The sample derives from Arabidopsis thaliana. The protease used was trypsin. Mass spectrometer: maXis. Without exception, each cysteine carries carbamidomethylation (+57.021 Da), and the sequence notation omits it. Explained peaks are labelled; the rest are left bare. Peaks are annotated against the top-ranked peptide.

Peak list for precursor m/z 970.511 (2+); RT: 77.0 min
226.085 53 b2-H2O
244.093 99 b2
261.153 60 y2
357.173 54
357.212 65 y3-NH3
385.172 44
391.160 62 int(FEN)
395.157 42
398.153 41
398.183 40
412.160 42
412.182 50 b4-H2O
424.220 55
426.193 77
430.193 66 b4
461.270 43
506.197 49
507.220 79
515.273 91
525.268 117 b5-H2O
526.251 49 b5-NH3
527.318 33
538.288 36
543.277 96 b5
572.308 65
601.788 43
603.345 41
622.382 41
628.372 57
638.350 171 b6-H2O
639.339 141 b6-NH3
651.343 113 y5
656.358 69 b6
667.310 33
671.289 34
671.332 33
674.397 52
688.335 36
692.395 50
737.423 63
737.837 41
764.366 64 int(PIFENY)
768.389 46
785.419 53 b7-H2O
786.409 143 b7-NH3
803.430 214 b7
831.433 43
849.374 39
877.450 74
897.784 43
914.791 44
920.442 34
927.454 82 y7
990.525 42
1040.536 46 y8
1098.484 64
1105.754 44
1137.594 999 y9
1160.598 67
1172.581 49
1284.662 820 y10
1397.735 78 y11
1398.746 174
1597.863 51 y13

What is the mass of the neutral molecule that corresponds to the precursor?
1939.007 Da [(m/z − 1.00728) × 2].

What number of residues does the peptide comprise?
A total of 16 residues.

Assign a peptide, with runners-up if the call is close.
ENVSLLFPIFENYLNK, probability 99%

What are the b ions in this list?
b2, b4, b5, b6 and b7.

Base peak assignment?
You are looking at y9 at m/z 1137.594, which corresponds to the last 9 residues (PIFENYLNK), charge 1+.